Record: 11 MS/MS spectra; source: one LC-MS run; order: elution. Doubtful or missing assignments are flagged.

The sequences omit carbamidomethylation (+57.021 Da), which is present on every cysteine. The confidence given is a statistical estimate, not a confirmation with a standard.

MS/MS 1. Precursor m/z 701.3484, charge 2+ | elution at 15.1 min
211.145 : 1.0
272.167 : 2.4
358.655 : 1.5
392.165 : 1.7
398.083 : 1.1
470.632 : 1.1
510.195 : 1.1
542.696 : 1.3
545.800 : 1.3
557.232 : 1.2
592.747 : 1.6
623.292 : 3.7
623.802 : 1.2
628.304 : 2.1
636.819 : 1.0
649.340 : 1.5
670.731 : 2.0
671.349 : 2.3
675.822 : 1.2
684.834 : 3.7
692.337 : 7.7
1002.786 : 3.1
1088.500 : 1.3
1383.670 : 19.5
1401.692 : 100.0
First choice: EFGERPEREPR, weak, 60%
Assignments:
  272.167 y2
  628.304 y10-NH3^2
  636.819 y10^2
  692.337 prec-H2O^2
  1401.692 prec

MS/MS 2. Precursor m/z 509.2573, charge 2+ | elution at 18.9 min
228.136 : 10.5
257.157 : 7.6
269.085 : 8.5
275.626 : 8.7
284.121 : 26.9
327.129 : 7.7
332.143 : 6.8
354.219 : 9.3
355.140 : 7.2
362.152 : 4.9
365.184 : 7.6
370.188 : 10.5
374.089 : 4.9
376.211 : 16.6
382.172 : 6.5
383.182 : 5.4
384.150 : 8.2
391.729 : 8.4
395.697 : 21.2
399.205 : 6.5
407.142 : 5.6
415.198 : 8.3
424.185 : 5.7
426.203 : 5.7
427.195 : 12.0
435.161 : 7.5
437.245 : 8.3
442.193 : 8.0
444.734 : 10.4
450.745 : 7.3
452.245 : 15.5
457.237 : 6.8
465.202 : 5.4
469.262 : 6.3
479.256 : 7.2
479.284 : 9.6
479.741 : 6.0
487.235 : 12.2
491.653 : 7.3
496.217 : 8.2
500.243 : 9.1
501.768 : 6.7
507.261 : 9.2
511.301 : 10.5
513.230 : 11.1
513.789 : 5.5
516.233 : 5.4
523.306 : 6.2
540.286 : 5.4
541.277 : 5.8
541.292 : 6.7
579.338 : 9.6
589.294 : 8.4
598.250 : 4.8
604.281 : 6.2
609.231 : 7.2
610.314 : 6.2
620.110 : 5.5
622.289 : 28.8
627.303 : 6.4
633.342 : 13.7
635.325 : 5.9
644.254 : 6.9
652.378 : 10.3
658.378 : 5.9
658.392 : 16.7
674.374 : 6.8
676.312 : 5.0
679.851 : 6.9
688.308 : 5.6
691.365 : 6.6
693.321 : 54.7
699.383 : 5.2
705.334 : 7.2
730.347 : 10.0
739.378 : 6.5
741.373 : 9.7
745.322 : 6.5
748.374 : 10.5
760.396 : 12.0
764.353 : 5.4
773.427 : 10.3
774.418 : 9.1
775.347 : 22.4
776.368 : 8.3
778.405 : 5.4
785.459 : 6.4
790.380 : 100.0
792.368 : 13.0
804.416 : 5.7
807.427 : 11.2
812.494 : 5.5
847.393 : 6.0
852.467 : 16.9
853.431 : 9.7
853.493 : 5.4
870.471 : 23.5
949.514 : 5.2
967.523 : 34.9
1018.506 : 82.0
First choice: QVPADAASMK, very strong, 99%
PTMs: none
Intensity explained: 23%
Order not fixed by the main ion series: Q1-V2, S8-K10
Assignments:
  228.136 b2
  365.184 y3
  395.697 y8^2
  426.203 PADAA internal
  507.261 y5
  513.230 PADAAS internal
  604.281 y6-H2O
  622.289 y6
  635.325 b7-H2O
  693.321 y7
  790.380 y8

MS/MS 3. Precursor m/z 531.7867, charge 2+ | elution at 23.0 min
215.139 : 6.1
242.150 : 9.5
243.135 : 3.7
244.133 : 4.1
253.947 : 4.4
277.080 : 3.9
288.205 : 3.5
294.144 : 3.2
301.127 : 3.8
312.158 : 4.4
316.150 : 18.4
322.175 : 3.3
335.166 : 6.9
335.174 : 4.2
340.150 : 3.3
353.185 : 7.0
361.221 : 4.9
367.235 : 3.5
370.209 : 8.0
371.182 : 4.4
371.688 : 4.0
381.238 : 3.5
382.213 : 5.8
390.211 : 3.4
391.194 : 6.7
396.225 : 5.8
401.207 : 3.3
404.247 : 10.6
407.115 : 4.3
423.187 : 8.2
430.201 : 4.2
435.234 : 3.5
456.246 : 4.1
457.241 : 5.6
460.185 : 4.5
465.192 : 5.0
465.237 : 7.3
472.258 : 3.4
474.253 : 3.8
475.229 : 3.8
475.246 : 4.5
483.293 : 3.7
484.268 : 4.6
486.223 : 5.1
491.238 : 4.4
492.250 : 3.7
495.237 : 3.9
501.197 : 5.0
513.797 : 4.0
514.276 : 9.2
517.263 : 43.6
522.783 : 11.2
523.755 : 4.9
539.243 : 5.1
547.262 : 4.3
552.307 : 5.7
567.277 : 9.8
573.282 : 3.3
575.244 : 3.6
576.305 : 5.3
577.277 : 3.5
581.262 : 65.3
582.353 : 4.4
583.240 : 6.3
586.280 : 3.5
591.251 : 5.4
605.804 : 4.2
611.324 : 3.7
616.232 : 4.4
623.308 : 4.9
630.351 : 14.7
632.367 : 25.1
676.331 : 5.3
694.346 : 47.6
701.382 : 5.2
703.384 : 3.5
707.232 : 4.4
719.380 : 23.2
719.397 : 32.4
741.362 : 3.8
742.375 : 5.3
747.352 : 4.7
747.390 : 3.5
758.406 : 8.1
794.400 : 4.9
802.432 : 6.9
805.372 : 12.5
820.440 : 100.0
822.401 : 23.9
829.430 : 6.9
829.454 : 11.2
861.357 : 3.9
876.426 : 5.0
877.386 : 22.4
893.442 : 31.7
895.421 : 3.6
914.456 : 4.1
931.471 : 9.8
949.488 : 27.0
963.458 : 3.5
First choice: LETSVESVAK, strong, 95%
PTMs: none
Intensity explained: 28%
Order not fixed by the main ion series: V5-E6, S7-K10
Assignments:
  215.139 a2
  243.135 b2
  316.150 SVE internal
  404.247 y4
  475.246 y9^2
  522.783 prec-H2O^2
  632.367 y6
  701.382 y7-H2O
  719.397 y7
  802.432 y8-H2O
  820.440 y8
  931.471 y9-H2O
  949.488 y9
Likely co-fragmented peptide: GLAQISAEM(ox)K, 2+, precursor 532.28. Ions: b3 242.150, b4 370.209, b5 483.293, y5 581.262, y6 694.346, y7 822.401, y8 893.442

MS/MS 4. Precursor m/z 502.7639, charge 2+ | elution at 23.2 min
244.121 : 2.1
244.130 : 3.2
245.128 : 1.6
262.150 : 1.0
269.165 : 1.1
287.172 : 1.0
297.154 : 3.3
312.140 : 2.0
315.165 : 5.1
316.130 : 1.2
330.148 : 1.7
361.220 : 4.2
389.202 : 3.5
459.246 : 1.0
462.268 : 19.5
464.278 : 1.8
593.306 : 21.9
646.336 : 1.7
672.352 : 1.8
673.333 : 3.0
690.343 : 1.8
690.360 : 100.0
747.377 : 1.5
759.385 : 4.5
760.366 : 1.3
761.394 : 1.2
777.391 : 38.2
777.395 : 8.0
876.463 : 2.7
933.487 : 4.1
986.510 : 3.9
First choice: AGVSPMTVSR, very strong, 99%
PTMs: none
Intensity explained: 90%
Order not fixed by the main ion series: S9-R10
Assignments:
  244.130 GVS internal
  245.128 y2-NH3
  262.150 y2
  287.172 a4
  297.154 y5^2
  315.165 b4
  316.130 SPM internal
  330.148 PMT internal
  361.220 y3
  389.202 y7^2
  462.268 y4
  593.306 y5
  672.352 y6-H2O
  673.333 y6-NH3
  690.360 y6
  759.385 y7-H2O
  760.366 y7-NH3
  777.391 y7
  876.463 y8
  933.487 y9

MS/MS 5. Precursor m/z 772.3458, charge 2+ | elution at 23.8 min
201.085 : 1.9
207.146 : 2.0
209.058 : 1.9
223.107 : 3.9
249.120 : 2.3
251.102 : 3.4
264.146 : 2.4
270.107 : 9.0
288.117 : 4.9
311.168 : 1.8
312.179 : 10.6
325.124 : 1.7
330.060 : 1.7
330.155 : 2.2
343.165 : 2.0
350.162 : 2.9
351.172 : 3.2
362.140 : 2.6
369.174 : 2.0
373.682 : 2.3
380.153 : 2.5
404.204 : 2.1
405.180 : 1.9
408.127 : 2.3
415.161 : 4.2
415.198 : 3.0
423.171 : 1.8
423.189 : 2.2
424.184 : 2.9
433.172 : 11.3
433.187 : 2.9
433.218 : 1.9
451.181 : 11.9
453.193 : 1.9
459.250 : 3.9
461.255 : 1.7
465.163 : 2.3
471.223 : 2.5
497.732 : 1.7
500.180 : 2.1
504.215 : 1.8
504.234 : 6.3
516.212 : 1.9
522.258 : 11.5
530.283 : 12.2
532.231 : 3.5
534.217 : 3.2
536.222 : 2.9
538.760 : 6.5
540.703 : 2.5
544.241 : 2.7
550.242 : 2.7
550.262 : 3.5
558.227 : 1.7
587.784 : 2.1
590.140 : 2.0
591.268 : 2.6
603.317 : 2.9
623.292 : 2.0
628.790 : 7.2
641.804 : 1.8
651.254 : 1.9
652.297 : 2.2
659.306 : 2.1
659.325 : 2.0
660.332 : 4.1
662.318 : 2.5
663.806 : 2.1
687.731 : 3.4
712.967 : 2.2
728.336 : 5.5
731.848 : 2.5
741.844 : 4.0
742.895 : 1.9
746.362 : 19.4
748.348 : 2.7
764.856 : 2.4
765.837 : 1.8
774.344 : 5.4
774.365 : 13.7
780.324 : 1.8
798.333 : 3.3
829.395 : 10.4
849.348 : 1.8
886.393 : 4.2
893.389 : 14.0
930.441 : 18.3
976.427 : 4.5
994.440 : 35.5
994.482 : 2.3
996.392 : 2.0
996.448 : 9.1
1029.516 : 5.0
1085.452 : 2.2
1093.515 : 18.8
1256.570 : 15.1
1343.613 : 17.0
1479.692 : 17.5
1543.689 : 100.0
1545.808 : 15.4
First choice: AESYVTM(ox)SEAFHR, very strong, 99%
PTMs: oxidation on M7
Intensity explained: 63%
Order not fixed by the main ion series: A1-E2, H12-R13
Assignments:
  201.085 b2
  270.107 b3-H2O
  288.117 b3
  312.179 y2
  373.682 y6^2
  423.189 a4
  433.172 b4-H2O
  451.181 b4
  459.250 y3
  465.163 TM(ox)SE internal
  497.732 y8^2
  522.258 a5
  530.283 y4
  532.231 b5-H2O
  550.242 b5
  628.790 y10^2
  659.325 y5
  663.806 y11-NH3^2
  728.336 y6-H2O
  746.362 y6
  780.324 b7-H2O
  798.333 b7
  829.395 y7-CH4SO
  893.389 y7
  930.441 y8-CH4SO
  976.427 y8-H2O
  994.440 y8
  996.392 b9-H2O
  1029.516 y9-CH4SO
  1085.452 b10
  1093.515 y9
  1256.570 y10
  1343.613 y11
  1543.689 prec

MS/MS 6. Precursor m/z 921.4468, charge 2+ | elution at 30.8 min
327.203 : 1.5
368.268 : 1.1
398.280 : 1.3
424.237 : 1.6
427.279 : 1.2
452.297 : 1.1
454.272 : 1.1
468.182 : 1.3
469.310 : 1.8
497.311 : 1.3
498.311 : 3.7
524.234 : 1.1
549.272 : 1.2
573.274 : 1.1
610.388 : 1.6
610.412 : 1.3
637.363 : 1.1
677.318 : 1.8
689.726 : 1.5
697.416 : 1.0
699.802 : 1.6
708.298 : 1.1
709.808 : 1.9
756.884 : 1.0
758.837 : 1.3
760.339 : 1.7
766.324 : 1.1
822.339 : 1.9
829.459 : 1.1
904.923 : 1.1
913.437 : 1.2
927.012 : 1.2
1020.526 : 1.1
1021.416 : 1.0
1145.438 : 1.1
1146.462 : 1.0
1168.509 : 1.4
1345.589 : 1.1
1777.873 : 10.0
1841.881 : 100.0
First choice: GGVLVALSADHGGADM(ox)AER, strong, 90%
PTMs: oxidation on M16
Intensity explained: 70%
Order not fixed by the main ion series: G1-L4, V5-A6, A9-H11, A14-R19
Assignments:
  327.203 b4
  469.310 a6
  497.311 b6
  610.388 b7
  697.416 b8
  699.802 y14-H2O^2
  708.298 y6
  822.339 y8
  1345.589 y13
  1841.881 prec

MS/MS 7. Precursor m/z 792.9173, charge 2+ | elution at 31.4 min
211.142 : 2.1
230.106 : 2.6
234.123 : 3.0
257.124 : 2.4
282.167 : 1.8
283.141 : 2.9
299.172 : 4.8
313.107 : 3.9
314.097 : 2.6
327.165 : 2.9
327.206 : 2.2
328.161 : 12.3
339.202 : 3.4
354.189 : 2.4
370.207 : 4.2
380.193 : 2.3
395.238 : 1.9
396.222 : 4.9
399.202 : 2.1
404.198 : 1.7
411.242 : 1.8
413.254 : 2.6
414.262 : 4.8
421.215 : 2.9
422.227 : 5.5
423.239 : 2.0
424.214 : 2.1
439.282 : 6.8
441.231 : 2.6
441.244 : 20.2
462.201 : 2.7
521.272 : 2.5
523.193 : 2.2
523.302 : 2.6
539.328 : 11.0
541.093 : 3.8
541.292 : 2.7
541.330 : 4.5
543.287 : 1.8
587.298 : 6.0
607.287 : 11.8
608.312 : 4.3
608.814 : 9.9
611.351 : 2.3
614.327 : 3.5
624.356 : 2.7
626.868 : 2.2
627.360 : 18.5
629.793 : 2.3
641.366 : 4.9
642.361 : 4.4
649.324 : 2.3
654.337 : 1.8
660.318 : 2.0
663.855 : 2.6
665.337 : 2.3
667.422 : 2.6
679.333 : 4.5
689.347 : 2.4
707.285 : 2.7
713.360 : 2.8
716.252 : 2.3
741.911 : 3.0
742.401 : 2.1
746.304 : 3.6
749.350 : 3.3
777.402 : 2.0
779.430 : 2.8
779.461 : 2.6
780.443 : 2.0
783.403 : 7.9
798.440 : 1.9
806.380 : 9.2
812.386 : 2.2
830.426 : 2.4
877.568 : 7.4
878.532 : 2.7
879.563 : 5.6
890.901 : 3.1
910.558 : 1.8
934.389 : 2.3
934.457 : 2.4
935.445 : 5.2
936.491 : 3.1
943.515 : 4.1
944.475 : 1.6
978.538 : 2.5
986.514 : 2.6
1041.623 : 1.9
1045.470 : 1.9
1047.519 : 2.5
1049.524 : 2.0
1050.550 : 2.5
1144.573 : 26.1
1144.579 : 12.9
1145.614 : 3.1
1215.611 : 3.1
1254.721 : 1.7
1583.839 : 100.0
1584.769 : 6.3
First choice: AAINAPIQGAAADVM(ox)R, very strong, 99%
PTMs: oxidation on M15
Intensity explained: 20%
Order not fixed by the main ion series: A1-I3, A12-D13, V14-R16
Assignments:
  370.207 b4
  404.198 y3-NH3
  421.215 y3
  423.239 b5-H2O
  424.214 b5-NH3
  441.244 b5
  521.272 b6-NH3
  543.287 y5-CH4SO
  607.287 y5
  608.312 y12^2
  614.327 y6-CH4SO
  660.318 y6-H2O
  665.337 y13^2
  713.360 y14-NH3^2
  749.350 y7
  779.430 b8
  806.380 y8
  934.457 y9
  978.538 b11
  1047.519 y10
  1144.579 y11
  1215.611 y12

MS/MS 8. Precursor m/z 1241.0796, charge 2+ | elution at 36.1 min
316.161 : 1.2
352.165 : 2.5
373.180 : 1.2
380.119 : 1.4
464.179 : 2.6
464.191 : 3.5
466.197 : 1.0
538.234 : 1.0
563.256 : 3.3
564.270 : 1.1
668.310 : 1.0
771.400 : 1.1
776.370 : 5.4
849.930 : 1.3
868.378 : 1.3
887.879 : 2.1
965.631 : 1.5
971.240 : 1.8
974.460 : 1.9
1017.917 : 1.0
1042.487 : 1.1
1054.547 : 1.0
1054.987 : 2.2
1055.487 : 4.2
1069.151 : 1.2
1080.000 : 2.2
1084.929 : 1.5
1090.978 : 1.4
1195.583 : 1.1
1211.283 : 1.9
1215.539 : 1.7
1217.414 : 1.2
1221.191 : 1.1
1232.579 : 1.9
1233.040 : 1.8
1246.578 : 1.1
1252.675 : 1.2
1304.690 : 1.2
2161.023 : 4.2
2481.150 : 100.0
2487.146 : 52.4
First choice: WSVYTETGGNSPQQAVNVVCER, weak, 60%
Assignments:
  373.180 b3
  464.191 y3
  563.256 y4
  776.370 y6
  1054.987 y19^2
  1055.487 y19^2 M+1
  1232.579 prec-NH3^2
  2481.150 prec

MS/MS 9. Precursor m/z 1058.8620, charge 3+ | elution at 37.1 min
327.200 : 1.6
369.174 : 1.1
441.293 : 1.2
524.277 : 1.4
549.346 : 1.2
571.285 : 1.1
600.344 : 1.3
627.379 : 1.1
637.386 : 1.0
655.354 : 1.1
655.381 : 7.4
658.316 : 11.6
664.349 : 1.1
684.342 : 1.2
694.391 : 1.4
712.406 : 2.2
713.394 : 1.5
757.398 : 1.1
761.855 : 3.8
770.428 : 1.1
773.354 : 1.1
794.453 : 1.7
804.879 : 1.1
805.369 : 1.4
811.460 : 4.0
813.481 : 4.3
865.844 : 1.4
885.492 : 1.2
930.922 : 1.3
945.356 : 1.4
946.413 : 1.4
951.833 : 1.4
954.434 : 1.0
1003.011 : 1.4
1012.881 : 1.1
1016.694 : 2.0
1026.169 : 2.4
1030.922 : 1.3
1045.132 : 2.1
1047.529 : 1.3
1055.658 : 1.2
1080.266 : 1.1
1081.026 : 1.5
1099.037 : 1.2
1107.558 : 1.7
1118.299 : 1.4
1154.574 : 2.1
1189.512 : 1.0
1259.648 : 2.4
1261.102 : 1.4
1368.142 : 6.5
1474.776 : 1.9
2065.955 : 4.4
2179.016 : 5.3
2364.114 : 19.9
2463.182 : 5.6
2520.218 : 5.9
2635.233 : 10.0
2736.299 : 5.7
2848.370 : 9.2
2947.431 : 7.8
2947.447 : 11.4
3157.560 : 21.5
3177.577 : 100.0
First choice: VQVLTNGVGQIDASALSPDHQVATDPGEAER, strong, 90%
PTMs: none
Intensity explained: 33%
Order not fixed by the main ion series: V1-Q2, T5-N6, G9-Q10, D12-L16, S17-T24, P26-R31
Assignments:
  327.200 b3
  655.381 b6
  658.316 y6
  694.391 b7-H2O
  712.406 b7
  773.354 y7
  794.453 b8-NH3
  804.879 y15^2
  811.460 b8
  1081.026 y21-H2O^2
  1368.142 y27^2
  2065.955 y20
  2179.016 y21
  2364.114 y23
  2463.182 y24
  2520.218 y25
  2848.370 y28
  2947.447 y29

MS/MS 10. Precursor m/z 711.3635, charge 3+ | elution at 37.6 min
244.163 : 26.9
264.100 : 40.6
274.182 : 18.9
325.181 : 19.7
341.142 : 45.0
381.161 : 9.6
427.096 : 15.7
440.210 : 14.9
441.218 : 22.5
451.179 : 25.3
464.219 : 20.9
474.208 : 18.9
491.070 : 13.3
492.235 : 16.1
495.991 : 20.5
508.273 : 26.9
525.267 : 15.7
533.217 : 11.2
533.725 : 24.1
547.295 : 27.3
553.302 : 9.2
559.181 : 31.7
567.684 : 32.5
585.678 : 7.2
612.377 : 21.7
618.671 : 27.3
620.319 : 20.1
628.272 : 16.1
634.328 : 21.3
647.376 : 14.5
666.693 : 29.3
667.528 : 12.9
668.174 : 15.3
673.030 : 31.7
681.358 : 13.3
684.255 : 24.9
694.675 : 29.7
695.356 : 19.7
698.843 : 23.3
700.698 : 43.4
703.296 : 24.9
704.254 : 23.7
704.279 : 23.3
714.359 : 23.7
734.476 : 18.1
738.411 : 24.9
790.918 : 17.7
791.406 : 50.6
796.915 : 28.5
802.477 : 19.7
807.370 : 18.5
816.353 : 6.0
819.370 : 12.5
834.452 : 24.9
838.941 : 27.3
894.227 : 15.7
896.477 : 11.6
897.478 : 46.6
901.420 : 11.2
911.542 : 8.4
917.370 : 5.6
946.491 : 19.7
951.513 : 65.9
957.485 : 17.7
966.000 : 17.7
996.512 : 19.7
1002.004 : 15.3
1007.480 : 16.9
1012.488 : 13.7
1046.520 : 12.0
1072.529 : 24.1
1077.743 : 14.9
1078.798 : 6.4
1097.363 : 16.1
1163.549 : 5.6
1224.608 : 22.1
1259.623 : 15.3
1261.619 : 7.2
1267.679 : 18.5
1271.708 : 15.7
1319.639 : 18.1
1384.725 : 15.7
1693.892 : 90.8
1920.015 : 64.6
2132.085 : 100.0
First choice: DPQVLIAHPDQGINGIADMK, strong, 90%
PTMs: none
Intensity explained: 19%
Order not fixed by the main ion series: D1-P2, I6-D10, Q11-I13, G15-I16, A17-K20
Assignments:
  341.142 b3
  440.210 b4
  464.219 y4
  553.302 b5
  634.328 y6
  896.477 y17^2
  951.513 y18-H2O^2
  1046.520 y10
  1384.725 b13
  1920.015 y18
  2132.085 prec

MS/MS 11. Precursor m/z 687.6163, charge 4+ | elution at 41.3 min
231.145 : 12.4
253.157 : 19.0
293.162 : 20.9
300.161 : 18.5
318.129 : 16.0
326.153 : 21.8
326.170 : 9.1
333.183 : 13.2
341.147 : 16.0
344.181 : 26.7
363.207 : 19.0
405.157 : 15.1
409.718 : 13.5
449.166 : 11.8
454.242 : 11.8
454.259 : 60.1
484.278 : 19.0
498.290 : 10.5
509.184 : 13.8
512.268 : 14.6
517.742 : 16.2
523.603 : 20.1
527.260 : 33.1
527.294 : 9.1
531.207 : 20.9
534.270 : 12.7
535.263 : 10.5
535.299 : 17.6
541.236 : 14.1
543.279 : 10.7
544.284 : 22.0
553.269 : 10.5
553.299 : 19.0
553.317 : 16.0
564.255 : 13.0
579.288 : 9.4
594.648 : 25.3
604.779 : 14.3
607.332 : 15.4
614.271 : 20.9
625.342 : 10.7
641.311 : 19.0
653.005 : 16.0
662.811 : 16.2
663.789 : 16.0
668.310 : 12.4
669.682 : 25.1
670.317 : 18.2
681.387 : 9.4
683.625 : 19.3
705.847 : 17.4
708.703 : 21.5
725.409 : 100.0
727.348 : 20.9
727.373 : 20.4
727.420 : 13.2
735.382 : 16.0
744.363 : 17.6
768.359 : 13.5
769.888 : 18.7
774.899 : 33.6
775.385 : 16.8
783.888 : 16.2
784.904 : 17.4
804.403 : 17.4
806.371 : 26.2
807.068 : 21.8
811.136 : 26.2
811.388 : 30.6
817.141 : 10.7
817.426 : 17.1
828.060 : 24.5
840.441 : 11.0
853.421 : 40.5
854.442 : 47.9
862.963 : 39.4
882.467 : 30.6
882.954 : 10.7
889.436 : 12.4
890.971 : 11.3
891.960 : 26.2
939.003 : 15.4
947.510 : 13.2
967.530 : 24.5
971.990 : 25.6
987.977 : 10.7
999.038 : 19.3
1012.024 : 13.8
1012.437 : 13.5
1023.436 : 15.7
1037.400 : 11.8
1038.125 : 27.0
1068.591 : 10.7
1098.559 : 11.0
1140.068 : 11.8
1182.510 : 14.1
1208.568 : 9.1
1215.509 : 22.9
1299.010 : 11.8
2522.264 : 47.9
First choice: KVTGSDAHDRVDATIITLETAVHAAR, strong, 90%
PTMs: none
Intensity explained: 33%
Order not fixed by the main ion series: K1-T3, G4-R10, V11-D12, A13-T14, H23-R26
Assignments:
  300.161 y3-NH3
  326.170 TLE-H2O internal
  344.181 TLE internal
  363.207 y7^2
  454.259 y4
  484.278 y9^2
  534.270 b10^2
  553.317 y5
  607.332 y6-NH3
  641.311 b12^2
  668.310 b13-NH3^2
  708.703 b20^3
  725.409 y7
  727.348 b14^2
  774.899 b15-H2O^2
  775.385 b15-NH3^2
  783.888 b15^2
  807.068 y23^3
  840.441 b16^2
  854.442 y8
  882.467 b17-NH3^2
  890.971 b17^2
  939.003 b18-NH3^2
  947.510 b18^2
  967.530 y9
  1012.024 b19^2
  1068.591 y10

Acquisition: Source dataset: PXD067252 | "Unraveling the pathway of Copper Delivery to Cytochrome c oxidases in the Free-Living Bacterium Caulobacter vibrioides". The sample was prepared from Caulobacter vibrioides NA1000. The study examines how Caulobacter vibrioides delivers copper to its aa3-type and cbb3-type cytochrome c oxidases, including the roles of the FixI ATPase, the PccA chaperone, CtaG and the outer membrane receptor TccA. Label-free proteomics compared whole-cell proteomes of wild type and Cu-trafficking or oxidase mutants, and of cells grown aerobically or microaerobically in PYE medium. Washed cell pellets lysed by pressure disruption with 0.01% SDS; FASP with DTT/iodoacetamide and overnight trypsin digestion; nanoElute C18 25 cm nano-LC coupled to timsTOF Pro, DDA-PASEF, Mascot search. Conditions of this sample: strain: NA1000; material: whole cells. The digesting enzyme was trypsin. Instrument: timsTOF Pro.